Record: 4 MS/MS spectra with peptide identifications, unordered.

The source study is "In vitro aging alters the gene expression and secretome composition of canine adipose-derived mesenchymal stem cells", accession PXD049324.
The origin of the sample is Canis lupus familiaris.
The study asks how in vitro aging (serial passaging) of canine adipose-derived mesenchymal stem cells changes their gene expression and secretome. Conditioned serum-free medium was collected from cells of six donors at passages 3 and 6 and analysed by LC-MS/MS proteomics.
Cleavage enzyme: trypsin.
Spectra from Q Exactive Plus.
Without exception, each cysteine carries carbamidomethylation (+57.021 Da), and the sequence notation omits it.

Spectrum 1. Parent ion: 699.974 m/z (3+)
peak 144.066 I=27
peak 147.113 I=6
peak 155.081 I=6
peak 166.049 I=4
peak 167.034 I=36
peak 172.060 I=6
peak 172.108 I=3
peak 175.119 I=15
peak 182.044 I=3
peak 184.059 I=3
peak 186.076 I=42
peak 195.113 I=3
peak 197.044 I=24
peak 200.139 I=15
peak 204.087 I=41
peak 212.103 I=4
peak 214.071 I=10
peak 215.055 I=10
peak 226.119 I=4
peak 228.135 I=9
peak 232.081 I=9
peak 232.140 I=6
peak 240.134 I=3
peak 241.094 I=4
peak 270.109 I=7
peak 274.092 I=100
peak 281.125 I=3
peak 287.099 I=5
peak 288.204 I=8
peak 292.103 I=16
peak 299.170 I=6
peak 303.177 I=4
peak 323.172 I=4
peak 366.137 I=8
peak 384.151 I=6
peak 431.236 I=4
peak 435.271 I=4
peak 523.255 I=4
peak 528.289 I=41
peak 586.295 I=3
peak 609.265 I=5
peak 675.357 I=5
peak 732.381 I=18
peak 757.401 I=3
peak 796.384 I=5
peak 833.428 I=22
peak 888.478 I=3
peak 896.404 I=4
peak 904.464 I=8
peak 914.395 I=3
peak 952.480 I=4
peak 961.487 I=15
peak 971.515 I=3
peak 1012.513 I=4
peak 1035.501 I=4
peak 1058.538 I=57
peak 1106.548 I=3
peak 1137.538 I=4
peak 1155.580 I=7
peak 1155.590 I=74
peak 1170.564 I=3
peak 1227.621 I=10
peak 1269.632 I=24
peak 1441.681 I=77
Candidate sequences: {"GDGGPPGAT[Glycan:O-HexNAc1Hex1NeuAc1]GFPGAAGR": "very likely"}
Modified residues: O-linked sugar of composition HexNAc1Hex1NeuAc1 on T9
Formula: C86H132N22O39
Cleavages seen: 13 of 16
From protein: Collagen alpha-2(I) chain (COL1A2, O46392)
Protein's organism: Canis lupus
Neutral mass: 2096.900 Da
Order not shown by the fragments: G1-D2, G13-A14
Fragment annotation:
| m/z | ion |
|---|---|
| 175.12 | y1 |
| 232.14 | y2 |
| 303.18 | y3 |
| 431.24 | y5 |
| 528.29 | y6 |
| 675.36 | y7 |
| 732.38 | y8 |
| 833.43 | y9 |
| 904.46 | y10 |
| 961.49 | y11 |
| 1058.54 | y12 |
| 1155.59 | y13 |
| 1269.63 | y15 |
| 287.10 | b4 |
| 384.15 | b5 |
| 609.27 | b8 |
| 914.40 | b11 |
| 144.07 | HexNAc fragment oxonium |
| 186.08 | HexNAc-H2O oxonium |
| 204.09 | HexNAc oxonium |
| 274.09 | NeuAc-H2O oxonium |
| 292.10 | NeuAc oxonium |
| 366.14 | HexHexNAc oxonium |
| 1441.68 | Y0 |
| 155.08 | int GP |
| 195.11 | int PP |
| 212.10 | int GGP |
| 226.12 | int PGA |
| 323.17 | int PPGA |

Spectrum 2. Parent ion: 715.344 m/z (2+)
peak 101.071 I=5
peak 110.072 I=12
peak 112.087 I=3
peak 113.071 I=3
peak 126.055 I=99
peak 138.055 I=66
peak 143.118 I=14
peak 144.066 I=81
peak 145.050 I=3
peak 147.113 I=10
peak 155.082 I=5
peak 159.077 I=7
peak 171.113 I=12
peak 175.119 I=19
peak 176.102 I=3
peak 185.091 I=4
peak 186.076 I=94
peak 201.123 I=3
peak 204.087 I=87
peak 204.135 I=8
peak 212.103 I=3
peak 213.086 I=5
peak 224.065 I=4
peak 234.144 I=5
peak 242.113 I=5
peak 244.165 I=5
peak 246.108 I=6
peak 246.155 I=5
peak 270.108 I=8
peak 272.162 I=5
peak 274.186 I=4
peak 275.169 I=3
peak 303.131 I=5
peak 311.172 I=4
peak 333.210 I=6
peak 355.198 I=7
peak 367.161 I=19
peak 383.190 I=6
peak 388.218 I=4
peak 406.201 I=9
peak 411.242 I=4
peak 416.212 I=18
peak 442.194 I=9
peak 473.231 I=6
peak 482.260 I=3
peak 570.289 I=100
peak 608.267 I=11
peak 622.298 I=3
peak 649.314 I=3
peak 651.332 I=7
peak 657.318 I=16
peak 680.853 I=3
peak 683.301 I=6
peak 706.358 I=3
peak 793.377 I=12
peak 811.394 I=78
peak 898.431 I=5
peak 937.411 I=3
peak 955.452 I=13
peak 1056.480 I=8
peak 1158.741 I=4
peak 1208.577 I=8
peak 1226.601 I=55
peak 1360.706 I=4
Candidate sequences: {"GLTGSPGSPGPDGK with O-linked sugar of composition HexNAc1 (+203.079 Da); the site is not settled": "very likely"}
Neutral mass: 1428.673 Da
Fragment annotation:
| m/z | ion |
|---|---|
| 147.11 | y1 |
| 204.14 | y2 |
| 473.23 | y5 |
| 406.20 | y9++ |
| 898.43 | y10 |
| 955.45 | y11 |
| 1056.48 | y12 |
| 171.11 | b2 |
| 272.16 | b3 |
| 416.21 | b5 |
| 570.29 | b7 |
| 657.32 | b8 |
| 811.39 | b10 |
| 311.17 | b4-H2O |
| 793.38 | b10-H2O |
| 143.12 | a2 |
| 244.17 | a3 |
| 388.22 | a5 |
| 138.06 | HexNAc fragment oxonium |
| 144.07 | HexNAc fragment oxonium |
| 186.08 | HexNAc-H2O oxonium |
| 204.09 | HexNAc oxonium |
| 1226.60 | Y0 |
| 155.08 | int PG |
| 159.08 | int TG |
| 185.09 | int SP |
| 213.09 | int PD |
| 242.11 | int GSP |
| 246.11 | int TGS |
| 270.11 | int GPD |
| 367.16 | int PGPD |

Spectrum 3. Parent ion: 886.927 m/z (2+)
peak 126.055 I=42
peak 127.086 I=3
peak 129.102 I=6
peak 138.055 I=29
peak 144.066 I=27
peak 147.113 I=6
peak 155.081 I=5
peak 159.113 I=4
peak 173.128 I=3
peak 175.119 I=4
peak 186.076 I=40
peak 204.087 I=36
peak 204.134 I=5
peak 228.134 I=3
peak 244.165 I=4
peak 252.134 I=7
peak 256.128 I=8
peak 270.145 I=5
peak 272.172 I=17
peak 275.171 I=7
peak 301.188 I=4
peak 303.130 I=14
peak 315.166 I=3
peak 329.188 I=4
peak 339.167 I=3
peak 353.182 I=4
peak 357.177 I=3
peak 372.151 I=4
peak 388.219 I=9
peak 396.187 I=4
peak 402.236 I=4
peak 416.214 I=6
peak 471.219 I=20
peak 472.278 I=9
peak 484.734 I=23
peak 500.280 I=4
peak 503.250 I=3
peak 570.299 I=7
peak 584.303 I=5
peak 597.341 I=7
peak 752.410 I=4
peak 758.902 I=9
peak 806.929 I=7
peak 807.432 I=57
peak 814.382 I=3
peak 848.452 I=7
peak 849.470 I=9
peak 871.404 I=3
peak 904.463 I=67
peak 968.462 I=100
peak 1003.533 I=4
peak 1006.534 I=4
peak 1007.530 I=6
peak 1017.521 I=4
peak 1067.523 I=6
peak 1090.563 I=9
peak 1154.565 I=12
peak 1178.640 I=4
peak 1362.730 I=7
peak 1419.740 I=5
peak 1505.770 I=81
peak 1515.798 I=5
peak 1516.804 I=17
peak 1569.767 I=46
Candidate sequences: {"STGGISVPGPM[Oxidation]GPSGPR with O-linked sugar of composition HexNAc1 (+203.079 Da); the site is not settled": "very likely"}
Neutral mass: 1771.839 Da
Fragment annotation:
| m/z | ion |
|---|---|
| 175.12 | y1 |
| 272.17 | y2 |
| 329.19 | y3 |
| 570.30 | y6 |
| 814.38 | y8 |
| 871.40 | y9 |
| 968.46 | y10 |
| 484.73 | y10++ |
| 1067.52 | y11 |
| 303.13 | b4 |
| 416.21 | b5 |
| 503.25 | b6 |
| 1154.57 | b13 |
| 904.46 | y10-CH4SO |
| 1003.53 | y11-CH4SO |
| 1090.56 | y12-CH4SO |
| 584.30 | b7-H2O |
| 388.22 | a5 |
| 138.06 | HexNAc fragment oxonium |
| 144.07 | HexNAc fragment oxonium |
| 186.08 | HexNAc-H2O oxonium |
| 204.09 | HexNAc oxonium |
| 1569.77 | Y0 |
| 127.09 | int PG-CO |
| 155.08 | int PG |
| 228.13 | int GGI |
| 252.13 | int PGP |
| 315.17 | int GGIS |
| 339.17 | int PSGP |

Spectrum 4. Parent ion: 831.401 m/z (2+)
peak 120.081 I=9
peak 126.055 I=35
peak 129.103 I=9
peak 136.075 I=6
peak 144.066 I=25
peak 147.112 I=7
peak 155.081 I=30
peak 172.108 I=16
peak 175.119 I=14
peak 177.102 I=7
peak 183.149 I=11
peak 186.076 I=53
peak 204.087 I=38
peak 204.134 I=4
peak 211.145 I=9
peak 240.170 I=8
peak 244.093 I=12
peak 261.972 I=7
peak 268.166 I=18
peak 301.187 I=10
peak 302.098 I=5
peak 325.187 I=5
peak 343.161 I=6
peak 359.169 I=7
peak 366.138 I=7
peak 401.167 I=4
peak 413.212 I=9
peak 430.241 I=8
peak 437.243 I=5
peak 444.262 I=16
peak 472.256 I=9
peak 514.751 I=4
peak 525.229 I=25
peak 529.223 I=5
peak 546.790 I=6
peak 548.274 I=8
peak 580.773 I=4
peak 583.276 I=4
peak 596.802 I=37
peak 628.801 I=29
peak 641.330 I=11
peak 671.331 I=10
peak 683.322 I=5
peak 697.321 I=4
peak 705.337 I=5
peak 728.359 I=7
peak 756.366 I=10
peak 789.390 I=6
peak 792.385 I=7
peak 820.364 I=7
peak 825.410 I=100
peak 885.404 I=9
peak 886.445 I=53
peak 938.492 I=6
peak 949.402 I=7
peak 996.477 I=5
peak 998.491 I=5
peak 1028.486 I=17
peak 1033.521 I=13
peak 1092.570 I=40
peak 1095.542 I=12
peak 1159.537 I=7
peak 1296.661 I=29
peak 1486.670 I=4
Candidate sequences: {"GFPGLPGPS[Glycan:O-HexNAc1Hex1]GEPGK": "very likely"}
Modified residues: O-linked sugar of composition HexNAc1Hex1 on S9
Formula: C73H112N16O28
Cleavages seen: 8 of 13
Neutral mass: 1660.787 Da
Order not shown by the fragments: G1-F2, P3-G4, P8-E11
Fragment annotation:
| m/z | ion |
|---|---|
| 147.11 | y1 |
| 204.13 | y2 |
| 301.19 | y3 |
| 671.33 | y7 |
| 728.36 | y8 |
| 825.41 | y9 |
| 413.21 | y9++ |
| 938.49 | y10 |
| 1092.57 | y12 |
| 546.79 | y12++ |
| 359.17 | b4 |
| 472.26 | b5 |
| 996.48 | b11 |
| 129.10 | y1-H2O |
| 177.10 | a2 |
| 444.26 | a5 |
| 144.07 | HexNAc fragment oxonium |
| 186.08 | HexNAc-H2O oxonium |
| 204.09 | HexNAc oxonium |
| 366.14 | HexHexNAc oxonium |
| 1296.66 | Y0 |
| 155.08 | int PG |
| 183.15 | int LP-CO |
| 211.15 | int LP |
| 268.17 | int PGL |
| 325.19 | int GLPG |
| 525.23 | int PGPSGE |
| 120.08 | immonium F |